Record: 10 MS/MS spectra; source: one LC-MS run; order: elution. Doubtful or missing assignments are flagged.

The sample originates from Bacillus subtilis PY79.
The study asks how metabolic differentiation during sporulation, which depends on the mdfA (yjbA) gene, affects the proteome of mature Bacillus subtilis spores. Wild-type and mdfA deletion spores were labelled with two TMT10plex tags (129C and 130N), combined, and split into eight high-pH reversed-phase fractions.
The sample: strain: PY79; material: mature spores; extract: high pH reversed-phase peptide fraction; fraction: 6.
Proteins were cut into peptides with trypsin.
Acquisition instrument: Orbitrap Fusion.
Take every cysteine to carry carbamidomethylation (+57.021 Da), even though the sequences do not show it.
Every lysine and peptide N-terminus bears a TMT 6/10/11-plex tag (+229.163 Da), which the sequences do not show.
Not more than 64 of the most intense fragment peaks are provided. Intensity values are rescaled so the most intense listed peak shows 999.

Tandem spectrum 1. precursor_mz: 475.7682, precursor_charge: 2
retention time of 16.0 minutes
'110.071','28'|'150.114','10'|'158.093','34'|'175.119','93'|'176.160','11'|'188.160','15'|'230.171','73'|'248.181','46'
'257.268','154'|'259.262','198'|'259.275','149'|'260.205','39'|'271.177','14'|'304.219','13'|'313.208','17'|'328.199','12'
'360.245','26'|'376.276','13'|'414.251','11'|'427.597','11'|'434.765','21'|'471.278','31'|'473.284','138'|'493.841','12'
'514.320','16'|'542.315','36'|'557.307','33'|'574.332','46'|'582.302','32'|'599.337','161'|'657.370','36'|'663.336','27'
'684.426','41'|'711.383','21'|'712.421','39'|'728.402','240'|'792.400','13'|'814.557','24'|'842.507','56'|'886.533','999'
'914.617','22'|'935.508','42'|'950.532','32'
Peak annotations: y1 at 175.119, y5 at 473.284, y6 at 574.332, b5 at 663.336, y1-17 at 158.093, y2-17 at 271.177, y3-17 at 328.199, y6-17 at 557.307, b3-64 at 471.278, b4-64 at 542.315, b5-64 at 599.337, b6-64 at 712.421, prec at 950.532, tag ion at 230.171
Likeliest peptide: M[+15.9949]TGAGLR (prob. 0.90)
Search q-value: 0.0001
Species: Bacillus subtilis
Stretches of unproven order: G3-G5

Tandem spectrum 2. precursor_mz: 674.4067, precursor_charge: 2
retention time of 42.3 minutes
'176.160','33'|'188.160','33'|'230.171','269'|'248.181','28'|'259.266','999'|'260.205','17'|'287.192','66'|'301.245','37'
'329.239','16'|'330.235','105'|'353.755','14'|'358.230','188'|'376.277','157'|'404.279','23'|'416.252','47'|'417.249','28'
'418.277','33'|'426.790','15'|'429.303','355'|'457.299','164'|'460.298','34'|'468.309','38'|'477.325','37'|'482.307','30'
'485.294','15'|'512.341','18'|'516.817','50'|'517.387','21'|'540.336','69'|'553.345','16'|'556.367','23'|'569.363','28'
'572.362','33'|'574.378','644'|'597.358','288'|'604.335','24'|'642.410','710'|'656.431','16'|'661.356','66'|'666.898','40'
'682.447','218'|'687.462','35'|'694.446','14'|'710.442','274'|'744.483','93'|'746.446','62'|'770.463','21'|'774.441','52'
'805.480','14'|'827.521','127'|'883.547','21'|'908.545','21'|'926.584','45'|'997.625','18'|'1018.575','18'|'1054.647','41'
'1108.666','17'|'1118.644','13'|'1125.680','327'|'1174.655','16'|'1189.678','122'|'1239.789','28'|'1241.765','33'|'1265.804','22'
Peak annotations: y1 at 376.277, y2 at 477.325, y3 at 574.378, y4 at 687.462, y5 at 744.483, b1 at 287.192, b2 at 358.230, b3 at 457.299, b4 at 604.335, b5 at 661.356, b6 at 774.441, y2-17 at 460.298, y3-18 at 556.367, y6-64 at 827.521, y7-64 at 926.584, y8-64 at 997.625, b4-64 at 540.336, b5-64 at 597.358, b6-64 at 710.442, b8-64 at 908.545, a2 at 330.235, a3 at 429.303, a6 at 746.446, prec-64^2 at 642.410, tag ion at 230.171
Likeliest peptide: GAVM[+15.9949]GIPTK (prob. 0.99)
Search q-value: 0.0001
Species: Bacillus subtilis
Stretches of unproven order: none

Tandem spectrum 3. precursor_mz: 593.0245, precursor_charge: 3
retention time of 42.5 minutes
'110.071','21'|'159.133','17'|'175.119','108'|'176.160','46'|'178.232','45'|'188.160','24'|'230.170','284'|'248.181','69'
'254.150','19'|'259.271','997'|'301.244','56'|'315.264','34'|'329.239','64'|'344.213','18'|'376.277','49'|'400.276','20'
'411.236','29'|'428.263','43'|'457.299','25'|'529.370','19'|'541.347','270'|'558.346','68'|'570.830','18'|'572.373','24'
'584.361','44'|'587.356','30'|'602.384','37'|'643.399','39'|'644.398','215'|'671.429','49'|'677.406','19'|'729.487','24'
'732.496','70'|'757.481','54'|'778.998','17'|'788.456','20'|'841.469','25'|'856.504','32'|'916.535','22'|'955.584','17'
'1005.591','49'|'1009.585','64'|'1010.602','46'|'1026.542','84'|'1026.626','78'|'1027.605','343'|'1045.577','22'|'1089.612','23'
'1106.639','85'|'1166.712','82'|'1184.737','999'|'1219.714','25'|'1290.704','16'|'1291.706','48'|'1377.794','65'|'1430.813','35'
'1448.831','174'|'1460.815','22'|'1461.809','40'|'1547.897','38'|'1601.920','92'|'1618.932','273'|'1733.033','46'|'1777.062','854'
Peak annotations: y1 at 175.119, y4 at 732.496, y7 at 1005.591, y8 at 1106.639, y9 at 1219.714, y11 at 1377.794, y12 at 1448.831, b1 at 329.239, b2 at 400.276, b3 at 457.299, b4 at 558.346, b5 at 671.429, b8 at 916.535, b9 at 1045.577, y3-17 at 602.384, y8-17 at 1089.612, y12-18 at 1430.813, a1 at 301.244, prec-17^3 at 587.356, prec at 1777.062, tag ion at 230.170
Likeliest peptide: VAGTITGSEISKR (prob. 0.99)
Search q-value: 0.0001
Species: Bacillus subtilis
Stretches of unproven order: G7-S8, I10-K12

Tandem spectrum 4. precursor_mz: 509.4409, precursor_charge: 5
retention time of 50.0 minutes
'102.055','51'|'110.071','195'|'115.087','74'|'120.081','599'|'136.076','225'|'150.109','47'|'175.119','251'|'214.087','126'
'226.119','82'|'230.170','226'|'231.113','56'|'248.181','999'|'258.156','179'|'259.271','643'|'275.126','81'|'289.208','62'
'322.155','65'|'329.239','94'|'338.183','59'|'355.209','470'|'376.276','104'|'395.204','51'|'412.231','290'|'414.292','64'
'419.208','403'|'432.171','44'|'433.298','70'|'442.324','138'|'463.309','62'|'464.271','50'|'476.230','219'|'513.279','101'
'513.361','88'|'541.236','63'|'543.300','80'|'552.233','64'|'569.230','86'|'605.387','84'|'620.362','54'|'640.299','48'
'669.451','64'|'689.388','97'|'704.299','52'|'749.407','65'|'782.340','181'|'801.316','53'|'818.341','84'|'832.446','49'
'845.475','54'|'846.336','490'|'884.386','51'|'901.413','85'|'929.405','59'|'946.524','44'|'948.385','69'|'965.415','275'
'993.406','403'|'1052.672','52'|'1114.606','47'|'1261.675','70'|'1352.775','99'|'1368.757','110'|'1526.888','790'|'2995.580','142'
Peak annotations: y1 at 175.119, y2 at 322.155, y3 at 419.208, y4 at 476.230, y2-64 at 258.156, y3-64 at 355.209, y4-64 at 412.231, y5-64 at 513.279, imm(E) at 102.055, imm(H) at 110.071, imm(F) at 120.081, imm(Y) at 136.076, tag ion at 230.170
Likeliest peptide: FM[+15.9949]HHYNFPQFSVGETGPM[+15.9949]R (prob. 0.60)
Probable second peptide in the scan: IAVVGLSDRPDR [z=3] - b2 at 414.292, b3 at 513.361, y4 at 543.300, b5 at 669.451, b11 at 1352.775

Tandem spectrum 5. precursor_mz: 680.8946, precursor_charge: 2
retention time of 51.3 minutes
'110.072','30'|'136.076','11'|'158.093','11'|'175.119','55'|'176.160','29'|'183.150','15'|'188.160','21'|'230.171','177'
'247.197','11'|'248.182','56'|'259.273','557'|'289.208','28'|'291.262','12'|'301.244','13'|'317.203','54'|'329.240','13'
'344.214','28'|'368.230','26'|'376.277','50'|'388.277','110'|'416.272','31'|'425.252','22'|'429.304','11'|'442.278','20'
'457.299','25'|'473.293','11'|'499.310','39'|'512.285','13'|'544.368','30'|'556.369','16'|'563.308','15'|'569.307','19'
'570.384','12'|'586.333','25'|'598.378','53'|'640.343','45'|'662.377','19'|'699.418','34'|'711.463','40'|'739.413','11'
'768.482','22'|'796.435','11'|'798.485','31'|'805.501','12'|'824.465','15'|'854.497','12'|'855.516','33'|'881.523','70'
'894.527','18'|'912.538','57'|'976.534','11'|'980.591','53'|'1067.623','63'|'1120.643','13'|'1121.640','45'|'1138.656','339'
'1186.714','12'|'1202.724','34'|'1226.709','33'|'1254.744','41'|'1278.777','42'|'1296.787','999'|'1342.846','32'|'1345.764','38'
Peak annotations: y1 at 175.119, y4 at 442.278, y6 at 586.333, y7 at 699.418, y8 at 798.485, b1 at 317.203, b2 at 416.272, b3 at 563.308, b4 at 662.377, b8 at 976.534, y1-17 at 158.093, y3-17 at 368.230, y4-17 at 425.252, y5-17 at 512.285, y6-17 at 569.307, y9-64 at 881.523, y10-64 at 980.591, b3-64 at 499.310, b4-64 at 598.378, b5-64 at 711.463, b6-64 at 768.482, b7-64 at 855.516, b8-64 at 912.538, a1 at 289.208, a2 at 388.277, tag ion at 230.171
Likeliest peptide: SVM[+15.9949]VLGSGPIR (prob. 0.90)
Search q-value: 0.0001
Species: Bacillus subtilis
Stretches of unproven order: G6-S7, P9-I10

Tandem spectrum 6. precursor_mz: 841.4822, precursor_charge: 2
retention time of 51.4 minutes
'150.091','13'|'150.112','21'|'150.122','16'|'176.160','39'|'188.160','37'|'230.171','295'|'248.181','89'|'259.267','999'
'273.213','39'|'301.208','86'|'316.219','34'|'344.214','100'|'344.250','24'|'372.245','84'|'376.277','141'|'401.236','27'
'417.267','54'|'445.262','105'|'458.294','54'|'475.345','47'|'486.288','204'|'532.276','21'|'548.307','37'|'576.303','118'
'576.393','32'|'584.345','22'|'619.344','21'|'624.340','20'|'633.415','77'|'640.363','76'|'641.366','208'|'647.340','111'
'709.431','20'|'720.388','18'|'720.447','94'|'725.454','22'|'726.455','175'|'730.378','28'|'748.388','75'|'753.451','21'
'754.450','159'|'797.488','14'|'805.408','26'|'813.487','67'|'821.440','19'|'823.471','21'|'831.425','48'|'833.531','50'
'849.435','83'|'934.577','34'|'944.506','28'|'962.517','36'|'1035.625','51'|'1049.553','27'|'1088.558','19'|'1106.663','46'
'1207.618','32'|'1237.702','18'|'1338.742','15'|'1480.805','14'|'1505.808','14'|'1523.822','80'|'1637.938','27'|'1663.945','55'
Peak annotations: y1 at 376.277, y2 at 475.345, y3 at 576.393, y4 at 633.415, y5 at 720.447, y6 at 833.531, y6^2 at 417.267, y7 at 934.577, y8 at 1035.625, y9 at 1106.663, y10 at 1237.702, y11 at 1338.742, b1 at 344.214, b2 at 445.262, b3 at 576.303, b4 at 647.340, b5 at 748.388, b6 at 849.435, b7 at 962.517, b8 at 1049.553, b10 at 1207.618, b5-18 at 730.378, b6-18 at 831.425, b7-18 at 944.506, b9-18 at 1088.558, a1 at 316.219, a3 at 548.307, a4 at 619.344, a5 at 720.388, a6 at 821.440, tag ion at 230.171
Likeliest peptide: NTMATTLSGTVK (prob. 0.99)
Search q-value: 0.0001
Species: Bacillus subtilis
Stretches of unproven order: none

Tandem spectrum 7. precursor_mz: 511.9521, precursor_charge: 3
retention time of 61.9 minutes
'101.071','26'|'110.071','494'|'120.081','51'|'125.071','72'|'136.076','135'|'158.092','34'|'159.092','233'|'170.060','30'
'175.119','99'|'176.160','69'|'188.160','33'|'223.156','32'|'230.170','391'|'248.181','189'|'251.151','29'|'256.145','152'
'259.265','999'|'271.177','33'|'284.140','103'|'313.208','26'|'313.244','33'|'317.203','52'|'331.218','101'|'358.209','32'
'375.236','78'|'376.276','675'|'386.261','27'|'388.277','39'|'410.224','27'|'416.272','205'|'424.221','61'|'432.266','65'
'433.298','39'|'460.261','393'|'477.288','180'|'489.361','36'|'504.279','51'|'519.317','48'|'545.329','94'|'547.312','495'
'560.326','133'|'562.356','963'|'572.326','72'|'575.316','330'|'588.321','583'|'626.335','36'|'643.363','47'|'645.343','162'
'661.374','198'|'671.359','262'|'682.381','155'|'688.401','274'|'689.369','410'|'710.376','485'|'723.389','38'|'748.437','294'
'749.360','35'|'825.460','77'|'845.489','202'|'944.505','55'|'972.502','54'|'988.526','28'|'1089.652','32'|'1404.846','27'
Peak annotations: y1 at 376.276, y2 at 562.356, y3 at 748.437, y4 at 845.489, b1 at 331.218, b2 at 460.261, b3 at 588.321, b4 at 689.369, b6 at 972.502, y2-17 at 545.329, b4-18 at 671.359, a2 at 432.266, a3 at 560.326, a4 at 661.374, a6 at 944.505, internal-PW-28 at 256.145, internal-PW at 284.140, imm(Q) at 101.071, imm(W) at 159.092, tag ion at 230.170
Likeliest peptide: TEQTPWWK (prob. 0.99)
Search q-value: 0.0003
Species: Bacillus subtilis
Stretches of unproven order: none

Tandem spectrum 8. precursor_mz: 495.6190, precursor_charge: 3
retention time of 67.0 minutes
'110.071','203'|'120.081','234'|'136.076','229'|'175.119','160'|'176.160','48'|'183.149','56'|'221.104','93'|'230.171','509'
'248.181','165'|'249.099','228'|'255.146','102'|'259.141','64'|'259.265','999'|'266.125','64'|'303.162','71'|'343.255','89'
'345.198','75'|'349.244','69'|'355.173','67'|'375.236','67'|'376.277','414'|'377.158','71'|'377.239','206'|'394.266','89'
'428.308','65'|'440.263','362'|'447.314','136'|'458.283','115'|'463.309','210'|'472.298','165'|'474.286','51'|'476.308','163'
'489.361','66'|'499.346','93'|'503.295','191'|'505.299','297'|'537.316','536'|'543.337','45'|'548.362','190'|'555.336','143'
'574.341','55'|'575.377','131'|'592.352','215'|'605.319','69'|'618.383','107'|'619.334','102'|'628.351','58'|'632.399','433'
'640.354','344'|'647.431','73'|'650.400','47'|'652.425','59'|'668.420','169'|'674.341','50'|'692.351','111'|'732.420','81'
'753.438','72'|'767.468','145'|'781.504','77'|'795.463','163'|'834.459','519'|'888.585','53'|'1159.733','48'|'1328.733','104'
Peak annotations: y1 at 175.119, y3 at 375.236, y4 at 503.295, y5 at 640.354, y6 at 753.438, b1 at 343.255, b2 at 472.298, b3 at 619.334, b4 at 732.420, y2-17 at 259.141, b3-64 at 555.336, b4-64 at 668.420, b5-64 at 781.504, prec-64^3 at 474.286, imm(H) at 110.071, tag ion at 230.171
Likeliest peptide: IEM[+15.9949]LLHQVTR (prob. 0.90)
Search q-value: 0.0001
Species: Bacillus subtilis
Stretches of unproven order: V8-T9
Probable second peptide in the scan: FVVGYVESK [z=3] - y1 at 376.277, y2 at 463.309, b2 at 476.308, b3 at 575.377, y3 at 592.352, b4 at 632.399, b5 at 795.463

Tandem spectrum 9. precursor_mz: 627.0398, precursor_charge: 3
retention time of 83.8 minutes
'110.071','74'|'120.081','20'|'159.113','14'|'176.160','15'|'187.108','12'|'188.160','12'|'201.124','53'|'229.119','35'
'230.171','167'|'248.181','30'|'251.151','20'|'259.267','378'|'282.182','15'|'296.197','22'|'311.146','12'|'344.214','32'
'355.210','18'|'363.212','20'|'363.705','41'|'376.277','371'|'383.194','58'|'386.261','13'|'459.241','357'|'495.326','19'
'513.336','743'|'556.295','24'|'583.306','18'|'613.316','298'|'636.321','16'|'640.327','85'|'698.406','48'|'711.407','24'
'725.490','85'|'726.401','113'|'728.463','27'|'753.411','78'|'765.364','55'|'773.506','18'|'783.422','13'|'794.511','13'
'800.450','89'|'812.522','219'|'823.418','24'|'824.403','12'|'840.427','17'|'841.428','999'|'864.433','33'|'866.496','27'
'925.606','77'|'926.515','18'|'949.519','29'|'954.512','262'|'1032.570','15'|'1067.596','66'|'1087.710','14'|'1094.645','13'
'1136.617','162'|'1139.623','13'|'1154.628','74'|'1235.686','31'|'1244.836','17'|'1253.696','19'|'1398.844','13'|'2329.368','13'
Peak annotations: y1 at 376.277, y2 at 513.336, y4 at 725.490, y5 at 812.522, y6 at 925.606, b1 at 344.214, b2 at 459.241, b3 at 556.295, b4 at 613.316, b5 at 726.401, b6 at 841.428, b7 at 954.512, b8 at 1067.596, b9 at 1154.628, b10 at 1253.696, y2-18 at 495.326, y5-18 at 794.511, b6-18 at 823.418, b6-17 at 824.403, b9-18 at 1136.617, b10-18 at 1235.686, a5 at 698.406, a7 at 926.515, internal-SV-28 at 159.113, internal-SV at 187.108, internal-LS at 201.124, internal-ID at 229.119, internal-IH at 251.151, internal-DPGI at 383.194, imm(H) at 110.071, tag ion at 230.171
Likeliest peptide: NDPGIDILSVIHK (prob. 0.99)
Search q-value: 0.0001
Species: Bacillus subtilis
Stretches of unproven order: none

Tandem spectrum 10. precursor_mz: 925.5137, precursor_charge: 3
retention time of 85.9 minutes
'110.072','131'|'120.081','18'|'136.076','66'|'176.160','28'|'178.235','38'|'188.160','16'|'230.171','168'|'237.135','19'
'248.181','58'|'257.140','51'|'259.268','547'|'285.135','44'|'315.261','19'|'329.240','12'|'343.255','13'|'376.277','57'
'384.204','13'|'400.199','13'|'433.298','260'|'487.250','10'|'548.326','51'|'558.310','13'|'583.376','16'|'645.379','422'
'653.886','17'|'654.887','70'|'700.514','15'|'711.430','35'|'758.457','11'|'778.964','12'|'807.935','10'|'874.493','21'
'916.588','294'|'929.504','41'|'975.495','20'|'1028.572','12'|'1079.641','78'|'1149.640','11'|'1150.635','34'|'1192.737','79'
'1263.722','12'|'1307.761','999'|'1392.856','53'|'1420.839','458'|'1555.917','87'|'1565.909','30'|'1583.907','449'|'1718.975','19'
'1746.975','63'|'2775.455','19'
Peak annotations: y1 at 376.277, y2 at 433.298, y3 at 548.326, y4 at 645.379, y6 at 929.504, y7 at 1028.572, b1 at 343.255, b2 at 700.514, b4 at 916.588, b6 at 1192.737, b7 at 1307.761, b8 at 1420.839, b9 at 1583.907, b10 at 1746.975, b9-18 at 1565.909, a1 at 315.261, a8 at 1392.856, a9 at 1555.917, a10 at 1718.975, internal-VH at 237.135, internal-HF-28 at 257.140, internal-HF at 285.135, internal-VHF at 384.204, internal-YVH at 400.199, imm(H) at 110.072, imm(F) at 120.081, imm(Y) at 136.076, tag ion at 230.171
Likeliest peptide: LKTDYIDLYYVHFPDGK (prob. 0.99)
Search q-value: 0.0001
Species: Bacillus subtilis
Stretches of unproven order: T3-D4, Y5-I6, H12-F13